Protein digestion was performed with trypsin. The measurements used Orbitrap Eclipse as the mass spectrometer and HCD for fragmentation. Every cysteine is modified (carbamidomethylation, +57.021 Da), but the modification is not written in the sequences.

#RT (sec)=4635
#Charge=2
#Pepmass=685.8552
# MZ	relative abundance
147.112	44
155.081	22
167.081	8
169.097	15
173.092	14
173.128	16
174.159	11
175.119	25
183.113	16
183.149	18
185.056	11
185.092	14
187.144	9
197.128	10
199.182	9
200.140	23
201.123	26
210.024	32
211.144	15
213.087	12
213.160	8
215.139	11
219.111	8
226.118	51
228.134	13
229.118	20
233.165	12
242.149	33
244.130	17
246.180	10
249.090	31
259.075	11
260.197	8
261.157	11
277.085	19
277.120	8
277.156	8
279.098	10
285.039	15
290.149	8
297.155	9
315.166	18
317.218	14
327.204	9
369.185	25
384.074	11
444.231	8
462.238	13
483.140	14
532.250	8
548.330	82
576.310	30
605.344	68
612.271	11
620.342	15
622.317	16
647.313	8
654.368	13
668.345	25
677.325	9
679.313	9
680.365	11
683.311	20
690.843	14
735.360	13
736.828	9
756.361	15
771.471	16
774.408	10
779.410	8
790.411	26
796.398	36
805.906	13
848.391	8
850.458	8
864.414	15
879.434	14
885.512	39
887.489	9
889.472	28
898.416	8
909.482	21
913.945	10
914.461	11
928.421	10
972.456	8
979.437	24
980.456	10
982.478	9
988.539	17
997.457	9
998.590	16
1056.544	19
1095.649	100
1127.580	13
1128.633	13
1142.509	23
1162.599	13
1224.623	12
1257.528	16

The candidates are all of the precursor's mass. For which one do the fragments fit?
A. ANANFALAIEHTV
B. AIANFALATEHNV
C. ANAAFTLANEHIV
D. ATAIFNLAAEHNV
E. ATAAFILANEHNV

Answer: E
Tally of matched b and y ions: 0 for A, 1 for B, 0 for C, 4 for D and 11 for E.

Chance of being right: 99%
Identified fragments:
  155.081 b2-H2O
  173.092 b2
  226.118 b3-H2O
  244.130 b3
  297.155 b4-H2O
  315.166 b4
  369.185 y3
  444.231 b5-H2O
  462.238 b5
  612.271 y5
  683.311 y6
  796.398 y7
  909.482 y8
  1056.544 y9
  1127.580 y10